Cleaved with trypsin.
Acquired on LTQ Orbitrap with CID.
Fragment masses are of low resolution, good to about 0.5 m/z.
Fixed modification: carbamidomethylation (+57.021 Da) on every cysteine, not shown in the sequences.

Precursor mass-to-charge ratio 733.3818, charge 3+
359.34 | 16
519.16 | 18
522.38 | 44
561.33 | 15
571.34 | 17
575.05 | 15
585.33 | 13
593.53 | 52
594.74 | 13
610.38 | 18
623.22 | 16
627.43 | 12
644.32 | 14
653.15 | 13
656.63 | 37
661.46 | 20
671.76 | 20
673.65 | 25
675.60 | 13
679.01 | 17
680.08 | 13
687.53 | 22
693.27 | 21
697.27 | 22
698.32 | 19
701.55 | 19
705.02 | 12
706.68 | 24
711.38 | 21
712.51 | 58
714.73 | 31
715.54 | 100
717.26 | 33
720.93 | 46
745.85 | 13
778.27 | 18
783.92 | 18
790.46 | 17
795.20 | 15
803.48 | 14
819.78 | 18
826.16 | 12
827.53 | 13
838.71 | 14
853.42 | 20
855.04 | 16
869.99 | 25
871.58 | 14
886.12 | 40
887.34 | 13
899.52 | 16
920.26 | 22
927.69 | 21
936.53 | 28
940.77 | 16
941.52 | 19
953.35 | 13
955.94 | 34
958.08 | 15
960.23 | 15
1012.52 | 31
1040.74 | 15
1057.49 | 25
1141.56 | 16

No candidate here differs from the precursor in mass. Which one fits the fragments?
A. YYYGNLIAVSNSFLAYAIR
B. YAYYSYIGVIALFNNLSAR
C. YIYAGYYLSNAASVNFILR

Answer: A
Counting the matched b and y ions gives 17 for A, 2 for B and 1 for C.

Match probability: 0.99
Interpreted peaks: y3 (359.34) | y4 (522.38) | y10²⁺ (571.34) | y5 (593.53) | b5-NH3 (644.32) | y12²⁺ (656.63) | b5 (661.46) | b12²⁺ (673.65) | y6 (706.68) | b14²⁺ (803.48) | y7 (853.42) | y16²⁺ (855.04) | y17²⁺ (936.53) | y8 (940.77) | b8-NH3 (941.52) | b17²⁺ (955.94) | b18²⁺ (1012.52) | y10 (1141.56)